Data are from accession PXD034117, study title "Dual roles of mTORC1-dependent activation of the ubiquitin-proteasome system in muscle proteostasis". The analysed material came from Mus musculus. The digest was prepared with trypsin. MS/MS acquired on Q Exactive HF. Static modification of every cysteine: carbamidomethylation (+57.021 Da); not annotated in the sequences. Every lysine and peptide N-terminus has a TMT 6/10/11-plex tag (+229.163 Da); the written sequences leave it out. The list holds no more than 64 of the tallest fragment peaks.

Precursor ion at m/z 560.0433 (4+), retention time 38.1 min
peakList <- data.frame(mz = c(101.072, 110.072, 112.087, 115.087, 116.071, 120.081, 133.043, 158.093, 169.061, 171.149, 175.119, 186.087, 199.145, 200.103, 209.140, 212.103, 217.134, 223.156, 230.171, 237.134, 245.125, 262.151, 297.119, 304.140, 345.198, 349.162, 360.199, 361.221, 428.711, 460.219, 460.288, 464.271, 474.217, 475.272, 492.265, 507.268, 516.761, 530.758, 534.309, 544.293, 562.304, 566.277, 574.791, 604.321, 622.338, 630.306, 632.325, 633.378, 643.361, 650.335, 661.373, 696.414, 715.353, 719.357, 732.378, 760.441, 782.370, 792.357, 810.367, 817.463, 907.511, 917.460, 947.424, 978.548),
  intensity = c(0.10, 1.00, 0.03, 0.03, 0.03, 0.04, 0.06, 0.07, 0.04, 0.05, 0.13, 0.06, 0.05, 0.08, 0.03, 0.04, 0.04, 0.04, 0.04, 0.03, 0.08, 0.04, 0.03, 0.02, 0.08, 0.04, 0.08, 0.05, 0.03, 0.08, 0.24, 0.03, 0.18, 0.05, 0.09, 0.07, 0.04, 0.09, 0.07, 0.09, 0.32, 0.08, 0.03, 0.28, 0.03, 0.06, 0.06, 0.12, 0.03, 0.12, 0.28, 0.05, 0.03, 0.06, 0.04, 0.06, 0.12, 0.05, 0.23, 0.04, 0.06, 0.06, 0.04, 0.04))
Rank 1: DFASCHLAQAPNHVVVSR
How sure: 99%
PTMs: only the fixed ones
Calculated monoisotopic mass: 2236.1374 Da
Explained intensity: 63%
Backbone bonds with an ion: 14 of 17
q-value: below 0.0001
Neutral mass: 2236.144 Da
What each peak is: 101.072 is imm. Q; 110.072 is imm. H; 112.087 is imm. R-NH3; 120.081 is imm. F; 133.043 is imm. C(cam); 158.093 is y1-NH3; 171.149 is int. VV-CO; 175.119 is y1; 199.145 is int. VV; 200.103 is int. AQ; 209.140 is int. HV-CO; 212.103 is int. PN; 230.171 is cleaved tag; 237.134 is int. HV; 245.125 is y2-NH3; 262.151 is y2; 345.198 is b1; 349.162 is int. PNH; 361.221 is y3; 460.288 is y4; 464.271 is a2; 474.217 is b6++; 492.265 is b2; 530.758 is b7++; 566.277 is b8++; 622.338 is a4; 630.306 is b9++; 632.325 is b4-H2O; 650.335 is b4; 696.414 is y6; 782.370 is a5; 792.357 is b5-H2O; 810.367 is b5; 907.511 is y8; 947.424 is b6; 978.548 is y9